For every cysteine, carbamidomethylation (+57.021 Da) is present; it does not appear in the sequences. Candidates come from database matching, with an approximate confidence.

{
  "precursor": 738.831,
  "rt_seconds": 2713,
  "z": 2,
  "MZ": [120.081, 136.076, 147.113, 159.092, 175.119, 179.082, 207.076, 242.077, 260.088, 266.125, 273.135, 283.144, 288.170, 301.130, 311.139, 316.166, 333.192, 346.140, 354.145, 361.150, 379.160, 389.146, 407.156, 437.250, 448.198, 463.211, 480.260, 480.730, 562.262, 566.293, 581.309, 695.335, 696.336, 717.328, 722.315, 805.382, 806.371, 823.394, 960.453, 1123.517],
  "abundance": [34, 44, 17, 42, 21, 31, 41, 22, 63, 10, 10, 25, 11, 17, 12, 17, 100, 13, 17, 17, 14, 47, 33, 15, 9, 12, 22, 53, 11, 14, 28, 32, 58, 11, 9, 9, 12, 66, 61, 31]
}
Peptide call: (carb)-YFYHQEEYVR
Estimated probability: 0.99
Modified residues: carbamylation on the N-terminus
Formula: C69H89N17O20
Share of listed intensity explained: 52%
Bond coverage: 8 of 9
Precursor neutral mass: 1475.647 Da
What each peak is: 823.394 -> y6, 960.453 -> y7, 480.730 -> y7++, 136.076 -> Imm-Y, 207.076 -> b1, 120.081 -> Imm-F, 695.335 -> y5, 179.082 -> a1, 1123.517 -> y8, 283.144 -> int. FY-CO, 175.119 -> y1, 354.145 -> b2, 301.130 -> int. YH, 437.250 -> y3, 566.293 -> y4, 311.139 -> int. FY, 806.371 -> y6-NH3, 562.262 -> y8++, 266.125 -> int. HQ, 273.135 -> int. YH-CO, 805.382 -> y6-H2O, 448.198 -> int. FYH

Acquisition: Sample source (organism): Homo sapiens. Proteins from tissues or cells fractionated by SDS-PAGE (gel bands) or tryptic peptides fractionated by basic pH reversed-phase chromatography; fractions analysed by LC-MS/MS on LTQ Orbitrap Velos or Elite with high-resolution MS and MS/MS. Conditions of this sample: clinical group: histologically normal; time: adult; material: monocytes; extract: basic reversed-phase peptide fractionation; method: basic reversed-phase fractionation, LTQ Orbitrap Elite; fraction: 17. Fragmented by HCD.